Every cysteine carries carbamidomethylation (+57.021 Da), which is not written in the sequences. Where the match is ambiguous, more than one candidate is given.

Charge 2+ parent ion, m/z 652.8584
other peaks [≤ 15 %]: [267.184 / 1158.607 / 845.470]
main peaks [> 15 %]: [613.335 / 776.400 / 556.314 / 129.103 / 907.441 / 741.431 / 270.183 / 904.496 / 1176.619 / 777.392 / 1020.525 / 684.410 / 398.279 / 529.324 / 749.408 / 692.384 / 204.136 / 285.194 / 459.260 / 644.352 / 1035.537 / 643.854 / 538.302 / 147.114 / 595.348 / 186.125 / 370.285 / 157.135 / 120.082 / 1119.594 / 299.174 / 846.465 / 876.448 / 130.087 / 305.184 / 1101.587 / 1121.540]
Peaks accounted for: 147.114 is y1 +K, 204.136 is y2 +G, 305.184 is y3 +T, 459.260 is y5 +PG, 556.314 is y6 +P, 613.335 is y7 +G, 776.400 is y8 +Y, 907.441 is y9 +M, 1020.525 is y10 +L, 1119.594 is y11 +V, 1176.619 is y12 +G, 186.125 is b2 +KG, 285.194 is b3 +V, 398.279 is b4 +L, 529.324 is b5 +M, 692.384 is b6 +Y, 749.408 is b7 +G, 846.465 is b8 +P, 1101.587 is b11 +PGT, 1158.607 is b12 +G, 129.103 is y1-H2O, 130.087 is y1-NH3, 538.302 is y6-H2O, 267.184 is b3-H2O, 370.285 is a4, 643.854 is p-H2O²⁺, 644.352 is p-NH3²⁺, 270.183 is GVL internal
Interpretation: KGVLMYGPPGTGK, 99%
Mods: none
Calculated monoisotopic mass: 1303.6958 Da
Precursor error: +4.9 ppm
Bonds covered: 11 of 12
Protein: 26S proteasome regulatory subunit 6A (PSMC3, P17980)
Species: Homo sapiens
Observed mass: 1303.702 Da
Order taken from the database: P9-G10

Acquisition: Sample: Homo sapiens. Precursor fragmentation: HCD.